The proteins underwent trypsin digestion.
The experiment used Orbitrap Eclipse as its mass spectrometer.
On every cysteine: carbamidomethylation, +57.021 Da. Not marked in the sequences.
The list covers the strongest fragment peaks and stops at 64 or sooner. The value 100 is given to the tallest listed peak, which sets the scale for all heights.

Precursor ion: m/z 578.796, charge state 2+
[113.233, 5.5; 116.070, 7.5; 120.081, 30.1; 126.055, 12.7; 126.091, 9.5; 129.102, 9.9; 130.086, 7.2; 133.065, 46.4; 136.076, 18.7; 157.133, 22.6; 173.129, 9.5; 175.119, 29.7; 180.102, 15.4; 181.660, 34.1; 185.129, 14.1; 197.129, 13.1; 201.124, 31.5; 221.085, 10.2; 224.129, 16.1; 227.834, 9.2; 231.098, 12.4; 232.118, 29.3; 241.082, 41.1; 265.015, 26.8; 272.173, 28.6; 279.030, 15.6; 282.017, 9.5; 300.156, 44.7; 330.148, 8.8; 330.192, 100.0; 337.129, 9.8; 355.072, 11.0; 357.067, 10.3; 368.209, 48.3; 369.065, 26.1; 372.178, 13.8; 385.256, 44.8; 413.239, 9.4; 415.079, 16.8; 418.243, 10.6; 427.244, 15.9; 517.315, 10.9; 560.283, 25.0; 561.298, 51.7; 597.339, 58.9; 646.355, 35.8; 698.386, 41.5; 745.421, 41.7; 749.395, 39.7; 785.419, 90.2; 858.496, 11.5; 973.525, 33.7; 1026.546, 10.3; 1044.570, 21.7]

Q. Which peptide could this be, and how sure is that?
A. [+42.0106]-TDLSTPDLPR
Est. probability: 0.99

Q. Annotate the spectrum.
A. {"116.07": "a1", "175.12": "y1", "231.10": "a2", "241.08": "b2-H2O", "272.17": "y2", "372.18": "b3", "385.26": "y3", "597.34": "y5", "698.39": "y6", "785.42": "y7"}
Apparently also in the isolation window: IADLVEVAATR/2 at m/z 579.33, with b2 185.13, b3 300.16, b4 413.24, y4 418.24, y5 517.32, y6 646.36, y7 745.42, y10 1044.57